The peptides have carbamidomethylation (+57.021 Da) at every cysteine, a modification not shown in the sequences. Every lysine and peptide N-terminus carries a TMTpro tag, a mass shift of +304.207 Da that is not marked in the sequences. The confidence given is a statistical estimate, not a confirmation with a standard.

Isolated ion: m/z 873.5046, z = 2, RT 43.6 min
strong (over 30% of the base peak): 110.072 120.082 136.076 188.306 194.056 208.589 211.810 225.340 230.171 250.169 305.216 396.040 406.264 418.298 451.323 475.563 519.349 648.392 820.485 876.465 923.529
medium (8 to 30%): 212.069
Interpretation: TIEFAGLDGSK
Confidence in the match: very high, 99%
Close rivals: none found
PTMs: only the fixed ones
Calculated monoisotopic mass: 1744.9856 Da
Precursor error: +5.2 ppm
Share of listed intensity explained: 44%
Protein's organism: Mus musculus
Observed mass: 1744.995 Da
Fragment annotation:
m/z 451.323: y1
m/z 406.264: b1
m/z 519.349: b2
m/z 648.392: b3
m/z 923.529: b6
m/z 120.082: Imm-F
m/z 305.216: tag ion

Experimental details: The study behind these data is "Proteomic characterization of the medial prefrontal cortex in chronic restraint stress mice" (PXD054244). Species: Mus musculus. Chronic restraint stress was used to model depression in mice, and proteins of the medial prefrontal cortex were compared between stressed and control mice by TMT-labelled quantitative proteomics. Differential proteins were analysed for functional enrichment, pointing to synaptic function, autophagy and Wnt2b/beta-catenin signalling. Sample conditions: material: medial prefrontal cortex. Digestion of the proteins employed trypsin. Spectra were acquired on Orbitrap Fusion Lumos.